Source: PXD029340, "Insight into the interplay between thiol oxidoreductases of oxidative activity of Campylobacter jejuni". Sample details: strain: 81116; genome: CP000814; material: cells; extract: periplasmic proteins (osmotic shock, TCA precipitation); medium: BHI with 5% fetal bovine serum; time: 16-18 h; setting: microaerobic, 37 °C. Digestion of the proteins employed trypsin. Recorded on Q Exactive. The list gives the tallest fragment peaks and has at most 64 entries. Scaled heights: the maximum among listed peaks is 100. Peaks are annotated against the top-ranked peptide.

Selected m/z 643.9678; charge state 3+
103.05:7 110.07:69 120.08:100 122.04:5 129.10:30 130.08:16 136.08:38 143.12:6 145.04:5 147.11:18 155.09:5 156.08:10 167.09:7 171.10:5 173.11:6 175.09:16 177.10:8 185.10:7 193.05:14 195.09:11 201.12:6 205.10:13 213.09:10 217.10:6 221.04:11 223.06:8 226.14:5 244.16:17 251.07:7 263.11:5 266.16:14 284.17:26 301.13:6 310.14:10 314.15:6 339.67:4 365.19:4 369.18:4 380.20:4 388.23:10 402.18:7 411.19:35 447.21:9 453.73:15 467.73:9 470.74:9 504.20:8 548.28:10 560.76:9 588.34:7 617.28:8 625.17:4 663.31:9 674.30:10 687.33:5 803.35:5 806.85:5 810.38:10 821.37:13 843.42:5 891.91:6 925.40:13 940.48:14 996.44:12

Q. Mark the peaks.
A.
m/z 110.07: immonium H
m/z 120.08: immonium F
m/z 136.08: immonium Y
m/z 147.11: y1
m/z 205.10: b2
m/z 266.16: y2-H2O
m/z 284.17: y2
m/z 365.19: internal-GLGH
m/z 402.18: b8-H2O^2
m/z 411.19: b8^2
m/z 467.73: b9^2
m/z 548.28: y4
m/z 560.76: b11^2
m/z 663.31: y5
m/z 803.35: b8-H2O
m/z 806.85: y14^2
m/z 810.38: y6
m/z 821.37: b8
m/z 891.91: y16^2
m/z 925.40: y7
m/z 996.44: y8

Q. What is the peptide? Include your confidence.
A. FGLGHGHDLADFDTYHK [0.99]